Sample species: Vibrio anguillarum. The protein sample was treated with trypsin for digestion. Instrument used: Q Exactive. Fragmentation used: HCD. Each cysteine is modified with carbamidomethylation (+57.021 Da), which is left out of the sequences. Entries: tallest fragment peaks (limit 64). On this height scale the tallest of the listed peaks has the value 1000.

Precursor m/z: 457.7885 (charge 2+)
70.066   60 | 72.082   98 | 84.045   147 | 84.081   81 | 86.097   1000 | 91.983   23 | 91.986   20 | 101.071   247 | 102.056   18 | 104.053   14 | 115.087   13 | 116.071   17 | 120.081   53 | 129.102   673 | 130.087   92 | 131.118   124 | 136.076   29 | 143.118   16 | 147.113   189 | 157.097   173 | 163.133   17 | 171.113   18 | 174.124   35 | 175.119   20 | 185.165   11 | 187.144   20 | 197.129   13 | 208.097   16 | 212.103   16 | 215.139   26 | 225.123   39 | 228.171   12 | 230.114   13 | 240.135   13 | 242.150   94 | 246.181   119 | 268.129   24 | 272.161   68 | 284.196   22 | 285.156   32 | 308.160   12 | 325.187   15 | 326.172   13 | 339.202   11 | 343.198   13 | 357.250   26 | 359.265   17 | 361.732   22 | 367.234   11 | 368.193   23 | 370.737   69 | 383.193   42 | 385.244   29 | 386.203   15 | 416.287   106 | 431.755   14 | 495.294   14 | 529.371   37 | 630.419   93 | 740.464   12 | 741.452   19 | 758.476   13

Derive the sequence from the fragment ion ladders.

From precursor m/z 457.7885 and charge 2+, the neutral mass comes to 913.562 Da.

y series, C-terminal residue first, counted from water plus a proton (19.018):
y1 147.113: +128.095 = K
y2 246.181: +99.068 = V
y3 359.265: +113.084 = L/I
y4 416.287: +57.022 = G
y5 529.371: +113.084 = L/I
y6 630.419: +101.048 = T
y7 758.476: +128.057 = Q
What is left from the last y ion to MH+: 156.09 = a gap that may be R, or G + V (this step gives no order)

b ions: N-terminus first, starting mass one proton (1.007):
b 157.097: +156.090 = a gap that may be R, or G + V (this step gives no order)
b 285.156: +128.059 = Q
b 386.203: +101.047 = T

Reading, N- to C-terminus: [156.090 Da]QTLGLVK (unresolved stretches are given as masses). Mass does not tell L from I, so L stands for either.

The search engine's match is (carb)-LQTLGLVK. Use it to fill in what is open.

156.090 Da is (carb)-L, whose residues add up to 156.090.
Peptide mass: 913.560 Da (calculated).

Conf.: 90%
Fragment matches: 86.097 imm(L/I); 129.102 a1; 101.071 imm(Q); 147.113 y1; 157.097 b1; 84.045 imm(Q-NH3); 246.181 y2; 416.287 y4; 72.082 imm(V); 630.419 y6; 130.087 y1-NH3; 84.081 imm(K-NH3); 370.737 y7-H2O++; 272.161 int(TLG); 529.371 y5; 285.156 b2; 385.244 int(TLGL); 215.139 int(TL); 268.129 b2-NH3; 368.193 b3-H2O; 284.196 int(LGL); 187.144 int(TL-CO); 741.452 y7-NH3; 171.113 int(LG); 359.265 y3; 212.103 int(QT-H2O); 143.118 int(LG-CO); 325.187 int(QTL-H2O); 386.203 b3; 197.129 int(TL-H2O); 230.114 int(QT); 343.198 int(QTL); 758.476 y7; 740.464 y7-H2O; 228.171 y2-H2O